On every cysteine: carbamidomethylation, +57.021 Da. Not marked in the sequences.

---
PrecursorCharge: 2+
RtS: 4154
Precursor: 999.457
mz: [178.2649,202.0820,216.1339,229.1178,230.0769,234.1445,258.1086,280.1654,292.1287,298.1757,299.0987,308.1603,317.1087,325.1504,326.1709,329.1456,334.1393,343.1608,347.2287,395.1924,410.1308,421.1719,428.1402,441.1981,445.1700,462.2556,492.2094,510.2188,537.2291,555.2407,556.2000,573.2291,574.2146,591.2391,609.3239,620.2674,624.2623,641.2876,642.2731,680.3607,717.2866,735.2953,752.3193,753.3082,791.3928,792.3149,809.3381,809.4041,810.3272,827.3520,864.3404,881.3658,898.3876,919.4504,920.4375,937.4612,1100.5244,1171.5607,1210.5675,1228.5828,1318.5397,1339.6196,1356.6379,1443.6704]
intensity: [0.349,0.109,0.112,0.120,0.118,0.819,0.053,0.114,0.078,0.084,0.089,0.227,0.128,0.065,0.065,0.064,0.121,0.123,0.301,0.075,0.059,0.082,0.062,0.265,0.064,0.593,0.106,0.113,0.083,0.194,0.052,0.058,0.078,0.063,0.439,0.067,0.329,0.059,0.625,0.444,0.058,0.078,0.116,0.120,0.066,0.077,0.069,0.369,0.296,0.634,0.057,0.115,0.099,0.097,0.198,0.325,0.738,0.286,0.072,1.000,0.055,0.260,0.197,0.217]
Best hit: (pyro)-QTIDNSQGAYQEAFDISK
Match confidence: confident
Mods: cyclisation to pyroglutamate on the N-terminus; Chemical formula: C86H128N22O33
Annotated peaks:
234.1445 → y2
347.2287 → y3
462.2556 → y4
609.3239 → y5
680.3607 → y6
809.4041 → y7
937.4612 → y8
1100.5244 → y9
1171.5607 → y10
1228.5828 → y11
1356.6379 → y12
1443.6704 → y13
326.1709 → b3
441.1981 → b4
555.2407 → b5
642.2731 → b6
827.3520 → b8
898.3876 → b9
216.1339 → y2-H2O
791.3928 → y7-H2O
919.4504 → y8-H2O
920.4375 → y8-NH3
1210.5675 → y11-H2O
1339.6196 → y12-NH3
308.1603 → b3-H2O
537.2291 → b5-H2O
624.2623 → b6-H2O
752.3193 → b7-H2O
753.3082 → b7-NH3
809.3381 → b8-H2O
810.3272 → b8-NH3
881.3658 → b9-NH3
298.1757 → a3
202.0820 → int(NS)
229.1178 → int(ID)
230.0769 → int(DN)
258.1086 → int(QE)
292.1287 → int(YQ)
299.0987 → int(DNS-H2O)
317.1087 → int(DNS)
329.1456 → int(QEA)
334.1393 → int(AFD)
343.1608 → int(IDN)
421.1719 → int(YQE)
445.1700 → int(DNSQ)
492.2094 → int(AYQE)

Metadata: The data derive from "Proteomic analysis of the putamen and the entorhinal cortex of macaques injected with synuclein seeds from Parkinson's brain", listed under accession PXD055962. Recorded for this sample: organism: Papio (baboon). The digesting enzyme was trypsin. Acquired on Orbitrap Fusion Lumos with HCD.